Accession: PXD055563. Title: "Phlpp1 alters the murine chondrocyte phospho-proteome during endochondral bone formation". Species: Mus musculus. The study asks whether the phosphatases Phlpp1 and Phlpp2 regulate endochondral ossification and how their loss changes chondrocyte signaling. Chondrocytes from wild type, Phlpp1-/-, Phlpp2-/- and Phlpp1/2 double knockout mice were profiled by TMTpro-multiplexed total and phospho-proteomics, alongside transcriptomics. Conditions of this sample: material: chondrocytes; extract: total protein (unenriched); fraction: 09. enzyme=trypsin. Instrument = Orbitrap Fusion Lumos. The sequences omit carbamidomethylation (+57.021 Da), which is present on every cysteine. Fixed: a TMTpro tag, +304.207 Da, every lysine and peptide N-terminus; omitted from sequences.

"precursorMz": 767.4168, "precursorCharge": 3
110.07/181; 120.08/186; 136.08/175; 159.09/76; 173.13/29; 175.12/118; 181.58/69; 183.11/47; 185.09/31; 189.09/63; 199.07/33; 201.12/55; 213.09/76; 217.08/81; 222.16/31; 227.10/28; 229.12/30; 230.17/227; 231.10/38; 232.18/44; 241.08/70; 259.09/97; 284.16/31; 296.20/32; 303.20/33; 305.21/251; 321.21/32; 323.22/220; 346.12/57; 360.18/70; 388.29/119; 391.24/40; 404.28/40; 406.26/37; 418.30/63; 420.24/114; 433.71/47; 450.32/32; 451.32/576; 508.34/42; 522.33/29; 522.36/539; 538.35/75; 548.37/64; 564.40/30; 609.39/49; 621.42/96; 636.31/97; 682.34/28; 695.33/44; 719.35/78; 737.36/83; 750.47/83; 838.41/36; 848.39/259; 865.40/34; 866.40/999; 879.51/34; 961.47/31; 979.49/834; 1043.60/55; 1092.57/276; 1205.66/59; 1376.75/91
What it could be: {"DSETELLLSEEEVAK": "confident, 99%"}
Elemental formula: C87[13C]14H168N18[15N]4O37; Calculated mass: 2299.2292 Da; Mass error: -0.3 ppm; Matched intensity: 67%; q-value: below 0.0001; Organism: Mus musculus; Neutral mass: 2299.229 Da
Explained peaks:
* 866.40 = b5
* 979.49 = b6
* 451.32 = y1
* 522.36 = y2
* 1092.57 = b7
* 848.39 = b5-H2O
* 305.21 = cleaved tag
* 420.24 = b1
* 259.09 = internal-EE
* 636.31 = b3
* 621.42 = y3
* 737.36 = b4
* 750.47 = y4
* 217.08 = internal-SE
* 719.35 = b4-H2O
* 213.09 = internal-ET-H2O
* 241.08 = internal-EE-H2O
* 189.09 = internal-SE-CO
* 1205.66 = b8
* 346.12 = internal-SEE
* 201.12 = internal-LS
* 183.11 = internal-LS-H2O
* 231.10 = internal-ET
* 838.41 = a5
* 879.51 = y5
* 199.07 = internal-SE-H2O
* 961.47 = b6-H2O
* 229.12 = internal-EV
* 173.13 = internal-LS-CO